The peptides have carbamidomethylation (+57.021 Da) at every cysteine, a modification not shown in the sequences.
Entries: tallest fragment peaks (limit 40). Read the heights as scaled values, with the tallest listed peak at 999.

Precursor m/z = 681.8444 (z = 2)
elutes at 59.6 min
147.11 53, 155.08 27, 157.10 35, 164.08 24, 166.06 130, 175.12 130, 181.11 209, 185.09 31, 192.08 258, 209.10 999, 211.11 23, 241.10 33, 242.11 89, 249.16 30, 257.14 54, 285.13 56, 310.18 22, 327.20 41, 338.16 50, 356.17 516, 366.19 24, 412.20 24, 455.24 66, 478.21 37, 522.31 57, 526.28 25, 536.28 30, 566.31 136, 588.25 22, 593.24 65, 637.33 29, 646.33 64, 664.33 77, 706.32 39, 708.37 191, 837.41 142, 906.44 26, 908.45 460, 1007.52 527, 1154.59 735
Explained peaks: 175.12 is y1 +R | 522.31 is y4 +VTF | 708.37 is y6 +GE | 837.41 is y7 +E | 908.45 is y8 +A | 1007.52 is y9 +V | 1154.59 is y10 +F | 646.33 is y11 2+ +H | 209.10 is b2 +AH | 356.17 is b3 +F | 455.24 is b4 +V | 338.16 is b3-H2O | 412.20 is b8-H2O 2+ | 181.11 is a2 | 257.14 is int HF-CO | 285.13 is int HF
Ranking:
- AHFVAEGEVTFR [confident]
PTMs: none; Chemical formula: C62H91N17O18; Error: +1.1 ppm; Cleavages seen: 8 of 11; Order not fixed by the main ion series: G7-E8, V9-F11

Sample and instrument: Sample organism: Bombyx mori. Conditions of this sample: material: whole animal; time: pupa, day 3 post-pupation; stage: pupa. Cleavage enzyme: trypsin. MS/MS on Orbitrap Exploris 480, fragmentation by HCD.